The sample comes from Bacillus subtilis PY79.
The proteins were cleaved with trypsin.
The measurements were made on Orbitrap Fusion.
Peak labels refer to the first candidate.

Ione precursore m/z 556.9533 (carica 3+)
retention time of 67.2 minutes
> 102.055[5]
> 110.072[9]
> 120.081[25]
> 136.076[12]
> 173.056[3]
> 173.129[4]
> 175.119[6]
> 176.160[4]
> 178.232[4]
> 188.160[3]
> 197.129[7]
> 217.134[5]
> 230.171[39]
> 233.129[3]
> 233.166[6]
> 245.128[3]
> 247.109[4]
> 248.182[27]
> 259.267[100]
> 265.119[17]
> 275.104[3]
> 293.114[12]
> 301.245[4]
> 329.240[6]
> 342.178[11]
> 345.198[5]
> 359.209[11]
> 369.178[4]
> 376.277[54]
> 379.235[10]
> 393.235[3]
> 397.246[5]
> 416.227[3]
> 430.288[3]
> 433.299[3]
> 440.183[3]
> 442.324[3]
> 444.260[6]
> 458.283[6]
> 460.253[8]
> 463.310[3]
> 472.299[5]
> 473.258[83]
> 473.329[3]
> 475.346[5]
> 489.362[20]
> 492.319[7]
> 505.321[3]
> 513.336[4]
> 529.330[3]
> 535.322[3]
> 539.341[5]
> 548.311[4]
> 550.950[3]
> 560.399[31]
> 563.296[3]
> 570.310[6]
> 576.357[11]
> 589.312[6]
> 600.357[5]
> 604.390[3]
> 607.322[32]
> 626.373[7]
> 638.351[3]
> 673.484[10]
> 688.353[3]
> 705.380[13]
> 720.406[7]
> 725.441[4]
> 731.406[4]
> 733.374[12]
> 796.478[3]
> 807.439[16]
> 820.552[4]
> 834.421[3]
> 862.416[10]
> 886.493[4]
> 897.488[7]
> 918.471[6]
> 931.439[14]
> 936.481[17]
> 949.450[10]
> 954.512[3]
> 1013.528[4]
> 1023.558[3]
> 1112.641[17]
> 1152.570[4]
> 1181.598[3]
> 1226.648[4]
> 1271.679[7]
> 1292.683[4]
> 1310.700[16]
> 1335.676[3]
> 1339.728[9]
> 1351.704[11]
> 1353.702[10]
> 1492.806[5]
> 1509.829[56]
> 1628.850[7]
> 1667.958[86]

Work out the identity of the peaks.
473.26 [b2]; 230.17 [intact tag]; 607.32 [y5]; 120.08 [immonium F]; 936.48 [y8]; 807.44 [y7]; 931.44 [b6-H2O]; 705.38 [a4]; 733.37 [b4]; 136.08 [immonium Y]; 342.18 [y3-NH3]; 862.42 [b5]; 949.45 [b6]; 460.25 [y4]; 720.41 [y6]; 175.12 [y1]; 589.31 [y5-H2O]; 918.47 [y8-H2O]; 570.31 [b3]; 102.06 [immonium E]; 245.13 [y2-NH3]; 834.42 [a5]; 550.95 [precursor-H2O+++]

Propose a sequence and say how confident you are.
[TMT6plex]-ENPYESIFTPSR [99%]

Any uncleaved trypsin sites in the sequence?
Zero.

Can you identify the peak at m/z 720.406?
m/z 720.406 represents y6, namely the last 6 residues (IFTPSR), charge 1+.

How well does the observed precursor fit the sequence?
Calc. m/z 556.9525, error +1.4 ppm.